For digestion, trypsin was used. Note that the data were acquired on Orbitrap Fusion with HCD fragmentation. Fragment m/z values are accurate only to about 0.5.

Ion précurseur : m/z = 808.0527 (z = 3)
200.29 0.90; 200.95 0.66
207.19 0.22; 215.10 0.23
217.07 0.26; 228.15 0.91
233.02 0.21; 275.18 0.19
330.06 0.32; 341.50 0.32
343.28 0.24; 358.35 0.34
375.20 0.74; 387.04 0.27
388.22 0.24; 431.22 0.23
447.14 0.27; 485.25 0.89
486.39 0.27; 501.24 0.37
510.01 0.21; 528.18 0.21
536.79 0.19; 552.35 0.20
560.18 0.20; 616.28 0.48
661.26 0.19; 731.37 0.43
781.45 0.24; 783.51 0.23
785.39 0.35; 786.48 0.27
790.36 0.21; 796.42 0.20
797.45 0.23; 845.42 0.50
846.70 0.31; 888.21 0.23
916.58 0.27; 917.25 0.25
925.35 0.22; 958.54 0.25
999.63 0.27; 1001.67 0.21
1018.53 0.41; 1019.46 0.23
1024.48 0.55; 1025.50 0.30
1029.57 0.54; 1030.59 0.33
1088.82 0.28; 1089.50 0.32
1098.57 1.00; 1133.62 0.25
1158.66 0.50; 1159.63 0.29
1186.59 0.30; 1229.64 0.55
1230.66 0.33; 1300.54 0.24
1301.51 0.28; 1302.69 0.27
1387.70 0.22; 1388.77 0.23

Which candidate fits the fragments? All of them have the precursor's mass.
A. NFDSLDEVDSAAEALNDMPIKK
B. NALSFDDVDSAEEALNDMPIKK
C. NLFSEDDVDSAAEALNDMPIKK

C fits best.

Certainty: 99%
Annotated peaks: 228.15 -> b2, 485.25 -> y4, 375.20 -> b3, 1024.48 -> y19(2+), 1229.64 -> y11, 1029.57 -> y9, 1158.66 -> y10, 845.42 -> y7, 616.28 -> y5, 731.37 -> y6, 1230.66 -> y11+i, 1030.59 -> y9+i, 846.70 -> b16(2+), 1159.63 -> y10+i, 486.39 -> y4+i, 916.58 -> y17(2+), 958.54 -> y8, 1300.54 -> y12, 1388.77 -> y13+i, 1387.70 -> y13, 275.18 -> y2